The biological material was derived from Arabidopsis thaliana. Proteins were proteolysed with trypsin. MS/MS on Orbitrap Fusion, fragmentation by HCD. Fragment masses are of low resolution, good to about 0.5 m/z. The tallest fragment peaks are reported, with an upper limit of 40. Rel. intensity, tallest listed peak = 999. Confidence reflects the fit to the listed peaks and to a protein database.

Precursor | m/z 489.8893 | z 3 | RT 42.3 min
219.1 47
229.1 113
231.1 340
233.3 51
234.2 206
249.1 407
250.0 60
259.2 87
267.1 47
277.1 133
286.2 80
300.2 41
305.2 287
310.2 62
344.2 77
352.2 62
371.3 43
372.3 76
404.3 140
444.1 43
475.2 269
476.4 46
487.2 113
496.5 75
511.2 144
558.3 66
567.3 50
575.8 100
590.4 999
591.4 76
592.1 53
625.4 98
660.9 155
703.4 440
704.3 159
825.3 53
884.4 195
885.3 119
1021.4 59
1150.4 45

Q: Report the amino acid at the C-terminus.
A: Residue: lysine (K).

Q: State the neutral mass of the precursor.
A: 1466.646 Da, calculated as (m/z − 1.00728) × 3.

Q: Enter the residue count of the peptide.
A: The peptide has 12 residues.

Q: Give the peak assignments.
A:
- b2, 219.1
- y3²⁺, 249.1
- b3-H2O, 300.2
- y2, 310.2
- b9²⁺, 487.2
- y3, 496.5
- y8²⁺, 511.2
- y9²⁺, 575.8
- y10²⁺, 625.4
- y11²⁺, 660.9
- y7, 884.4
- y7 isotope, 885.3
- y8, 1021.4
- y9, 1150.4

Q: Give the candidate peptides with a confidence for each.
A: FAVEHGSEDWYK (0.99)